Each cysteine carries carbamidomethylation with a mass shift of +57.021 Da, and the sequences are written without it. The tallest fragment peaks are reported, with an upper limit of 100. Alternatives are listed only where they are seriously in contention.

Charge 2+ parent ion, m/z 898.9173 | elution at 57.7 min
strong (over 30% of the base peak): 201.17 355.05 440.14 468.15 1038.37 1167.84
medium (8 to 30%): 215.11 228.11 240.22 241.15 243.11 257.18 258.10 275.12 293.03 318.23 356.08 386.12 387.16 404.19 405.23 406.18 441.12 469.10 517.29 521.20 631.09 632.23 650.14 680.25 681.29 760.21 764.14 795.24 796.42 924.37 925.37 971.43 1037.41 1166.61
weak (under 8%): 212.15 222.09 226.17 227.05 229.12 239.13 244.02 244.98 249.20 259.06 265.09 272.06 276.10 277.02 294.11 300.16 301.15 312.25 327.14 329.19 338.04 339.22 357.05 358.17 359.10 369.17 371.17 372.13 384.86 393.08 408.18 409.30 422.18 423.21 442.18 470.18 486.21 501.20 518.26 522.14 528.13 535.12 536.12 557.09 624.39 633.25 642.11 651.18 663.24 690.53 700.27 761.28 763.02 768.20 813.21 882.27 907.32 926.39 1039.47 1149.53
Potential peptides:
1) [Gln->pyro-Glu]-QQDIYELEDYLEQK (prob. 99%)
Mods: cyclisation to pyroglutamate on the N-terminus
Molecular formula: C80H117N17O30
Theoretical neutral mass: 1795.8152 Da
Error: +2.7 ppm
Share of listed intensity explained: 46%
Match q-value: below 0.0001
Protein match: Kanosamine-6-phosphate phosphatase (ntdB, O07565)
Location: 40-53
Measured neutral mass: 1795.820 Da
Order not fixed by the main ion series: Q1-D3, Q13-K14
Peak identities: b2-H2O 222.09, y2-H2O 257.18, y2-NH3 258.10, y2 275.12, a3 327.14, b3-NH3 338.04, b3 355.05, b3 M+1 356.08, y3-H2O 386.12, y3 404.19, a4 440.14, b4 468.15, y4 517.29, y4 M+1 518.26, b5 631.09, y5-NH3 663.24, y5 680.25, b6 760.21, y6 795.24, y7-NH3 907.32, y7 924.37, y7 M+1 925.37, y8 1037.41, y9-NH3 1149.53, y9 1166.61

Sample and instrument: Organism: Bacillus subtilis subsp. subtilis NCIB 3610 = ATCC 6051 = DSM 10. Sample details: strain: NCIB 3610; material: pellicle biofilm cells; time: 28 h. Proteolytic enzyme: trypsin. The data were collected using HCD fragmentation. Fragment masses are of low resolution, good to about 0.5 m/z.